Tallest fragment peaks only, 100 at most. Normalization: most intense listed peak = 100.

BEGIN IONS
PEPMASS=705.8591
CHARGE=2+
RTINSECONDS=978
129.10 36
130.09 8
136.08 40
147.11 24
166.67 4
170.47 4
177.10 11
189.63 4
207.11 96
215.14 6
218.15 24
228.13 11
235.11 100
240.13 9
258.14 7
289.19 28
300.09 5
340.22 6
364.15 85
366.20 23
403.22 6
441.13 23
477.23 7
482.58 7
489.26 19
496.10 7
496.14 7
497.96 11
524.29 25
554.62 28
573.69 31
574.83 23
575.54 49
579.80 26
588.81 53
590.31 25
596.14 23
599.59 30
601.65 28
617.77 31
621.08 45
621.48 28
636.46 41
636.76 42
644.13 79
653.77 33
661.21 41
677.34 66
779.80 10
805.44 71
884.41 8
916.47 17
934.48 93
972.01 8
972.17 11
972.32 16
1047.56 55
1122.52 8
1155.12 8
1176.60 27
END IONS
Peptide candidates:
- AYEIEKSTAEAAK, secure
Molecular formula: C61H99N15O23
Taxon: Spironucleus salmonicida
Neutral mass: 1409.704 Da
Stretches of unproven order: A1-Y2, A9-E10
Fragment ions:
- 129.10: y1-H2O
- 130.09: y1-NH3
- 136.08: Y immonium
- 147.11: y1
- 207.11: a2
- 218.15: y2
- 235.11: b2
- 240.13: int. EK-H2O
- 258.14: int. EK
- 289.19: y3
- 364.15: b3
- 403.22: y8 2+
- 477.23: b4
- 489.26: y5
- 524.29: y10 2+
- 579.80: y11-H2O 2+
- 588.81: y11 2+
- 590.31: y6
- 677.34: y7
- 805.44: y8
- 916.47: y9-H2O
- 934.48: y9
- 1047.56: y10
- 1122.52: b10
- 1176.60: y11

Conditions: Source organism: Spironucleus salmonicida. Sample details: extract: native anti-HA co-immunoprecipitation eluate. Cleaved with trypsin. Instrument of acquisition: Orbitrap Fusion Lumos.